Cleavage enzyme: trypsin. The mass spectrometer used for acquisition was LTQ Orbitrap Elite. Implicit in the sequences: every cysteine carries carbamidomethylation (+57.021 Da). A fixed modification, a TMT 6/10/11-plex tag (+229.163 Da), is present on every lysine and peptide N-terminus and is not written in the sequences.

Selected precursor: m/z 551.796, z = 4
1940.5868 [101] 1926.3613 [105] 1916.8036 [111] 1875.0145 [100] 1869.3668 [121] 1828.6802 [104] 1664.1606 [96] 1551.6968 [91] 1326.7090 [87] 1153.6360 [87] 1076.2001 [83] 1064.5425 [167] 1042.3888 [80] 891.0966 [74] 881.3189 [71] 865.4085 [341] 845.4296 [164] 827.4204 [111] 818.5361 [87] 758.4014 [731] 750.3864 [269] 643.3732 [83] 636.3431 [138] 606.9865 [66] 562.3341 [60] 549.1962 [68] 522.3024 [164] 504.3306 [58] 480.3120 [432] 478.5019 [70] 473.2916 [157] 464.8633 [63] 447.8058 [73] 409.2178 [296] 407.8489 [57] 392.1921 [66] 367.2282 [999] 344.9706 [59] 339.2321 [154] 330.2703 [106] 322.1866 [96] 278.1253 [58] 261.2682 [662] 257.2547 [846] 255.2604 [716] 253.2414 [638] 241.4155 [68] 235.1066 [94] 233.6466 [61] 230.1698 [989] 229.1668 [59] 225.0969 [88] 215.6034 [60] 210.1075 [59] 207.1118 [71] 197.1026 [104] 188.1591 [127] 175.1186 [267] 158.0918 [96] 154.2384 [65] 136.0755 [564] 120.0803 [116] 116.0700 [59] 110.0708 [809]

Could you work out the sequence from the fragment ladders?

The precursor sits at m/z 551.796 with charge 4+, so the neutral mass is 2203.155 Da.

y-ion series, C-terminus onward, starting at 19.018 (water plus a proton):
y1 175.1186: +156.1008 = R
y2 322.1866: +147.0680 = F
y3 409.2178: +87.0312 = S
y4 522.3024: +113.0846 = L/I
y5 636.3431: +114.0407 = N
y6 750.3864: +114.0433 = N
y7 865.4085: +115.0221 = D
Delta mass, final y ion to intact peptide (MH+): 1338.75 = a stretch of undetermined residues

Starting from a proton (1.007), the b series reads from the N-terminus:
b1 367.2282: +366.2209 = H with the terminal +229.16
b2 480.3120: +113.0838 = L/I
b3 643.3732: +163.0612 = Y
b4 758.4014: +115.0282 = D
b5 845.4296: +87.0282 = S

From b 845.4296, y 865.4085 and the neutral mass: 494.33 = a gap (could be H + K(+229.16), in either order)

Result: HLYDS<494.33>DNNLSFR, incomplete where a mass is shown. Read L as L or I.

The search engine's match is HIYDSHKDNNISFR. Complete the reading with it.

HK(tmt) accounts for the 494.33 gap (calc. 494.317).
Its calculated mass is 2203.154 Da, and the precursor gives 2203.155.

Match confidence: 99%
Peak annotations: b1 367.2282; tag ion 230.1698; H immonium 110.0708; b4 758.4014; Y immonium 136.0755; b2 480.3120; y7 865.4085; y3 409.2178; y6 750.3864; y1 175.1186; y4 522.3024; b5 845.4296; internal KD 473.2916; a1 339.2321; y5 636.3431; F immonium 120.0803; b5-H2O 827.4204; internal SH-CO 197.1026; y2 322.1866; y1-NH3 158.0918; internal SF 235.1066; internal SH 225.0969; b3 643.3732; internal SF-CO 207.1118; y3-NH3 392.1921